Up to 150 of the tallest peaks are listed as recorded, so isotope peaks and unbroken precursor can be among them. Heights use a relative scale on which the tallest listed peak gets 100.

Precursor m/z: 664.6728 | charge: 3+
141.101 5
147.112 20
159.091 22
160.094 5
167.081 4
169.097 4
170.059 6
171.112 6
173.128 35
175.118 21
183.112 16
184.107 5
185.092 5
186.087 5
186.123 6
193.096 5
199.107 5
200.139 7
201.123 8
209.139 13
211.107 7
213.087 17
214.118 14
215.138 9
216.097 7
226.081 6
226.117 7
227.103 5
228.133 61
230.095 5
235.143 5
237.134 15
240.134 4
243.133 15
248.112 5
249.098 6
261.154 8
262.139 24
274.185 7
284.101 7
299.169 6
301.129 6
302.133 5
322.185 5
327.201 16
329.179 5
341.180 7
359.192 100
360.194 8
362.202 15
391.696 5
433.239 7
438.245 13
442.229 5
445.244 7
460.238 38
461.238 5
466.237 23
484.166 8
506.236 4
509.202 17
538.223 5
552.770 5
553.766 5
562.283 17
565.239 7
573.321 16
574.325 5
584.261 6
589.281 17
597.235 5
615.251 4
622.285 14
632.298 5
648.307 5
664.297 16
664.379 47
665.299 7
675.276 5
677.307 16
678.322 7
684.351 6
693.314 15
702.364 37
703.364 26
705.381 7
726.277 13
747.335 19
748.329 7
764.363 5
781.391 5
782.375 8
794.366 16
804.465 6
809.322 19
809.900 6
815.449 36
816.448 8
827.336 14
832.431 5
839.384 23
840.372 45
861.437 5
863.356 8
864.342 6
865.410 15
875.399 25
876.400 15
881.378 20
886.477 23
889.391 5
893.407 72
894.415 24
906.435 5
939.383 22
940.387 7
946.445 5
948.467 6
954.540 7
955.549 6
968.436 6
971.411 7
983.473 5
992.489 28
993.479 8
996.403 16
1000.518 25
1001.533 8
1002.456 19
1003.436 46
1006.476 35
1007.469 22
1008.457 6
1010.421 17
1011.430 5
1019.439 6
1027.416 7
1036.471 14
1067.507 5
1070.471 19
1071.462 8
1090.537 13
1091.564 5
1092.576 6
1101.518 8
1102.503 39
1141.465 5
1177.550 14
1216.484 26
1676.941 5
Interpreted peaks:
* 147.11 = y1
* 262.14 = y2
* 359.19 = y3
* 460.24 = y4
* 573.32 = y5
* 702.36 = y6
* 815.45 = y7
* 886.48 = y8
* 1000.52 = y9
* 201.12 = b2
* 329.18 = b3
* 466.24 = b4
* 678.32 = b6
* 893.41 = b8
* 992.49 = b9
* 553.77 = b10 2+
* 1177.55 = b11
* 589.28 = b11 2+
* 341.18 = y3-H2O
* 442.23 = y4-H2O
* 684.35 = y6-H2O
* 183.11 = b2-H2O
* 747.34 = b7-H2O
* 875.40 = b8-H2O
* 173.13 = a2
* 438.25 = a4
* 299.17 = int NAL
* 360.19 = y3 isotope
* 461.24 = y4 isotope
* 574.33 = y5 isotope
* 703.36 = y6 isotope
* 816.45 = y7 isotope
* 876.40 = b8-H2O isotope
* 894.42 = b8 isotope
Putative IDs: {"TVQHPDSQVNALEITPDK": "99%"}
Modified residues: none | Chemical formula: C85H138N24O31 | Monoisotopic mass: 1990.9960 Da | Mass error: +0.3 ppm | Matched intensity: 36%
Further peaks fit a co-eluting peptide: HLDAC[+57.0215]ETMGNATAIC[+57.0215]SDK, charge 3, m/z 665.29; its peaks: y4 509.20, y5 622.29, y7 794.37, b7 827.34, y8 865.41, y10 1036.47

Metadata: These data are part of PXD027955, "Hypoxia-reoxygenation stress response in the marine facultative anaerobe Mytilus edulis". Organism(s): Mytilus edulis. The sample: material: digestive gland mitochondria; extract: phosphoprotein enrichment; treatment: hypoxia-reoxygenation (10 min anoxia, 15 min reoxygenation). Cleaved with trypsin. The peptides were measured on Q Exactive.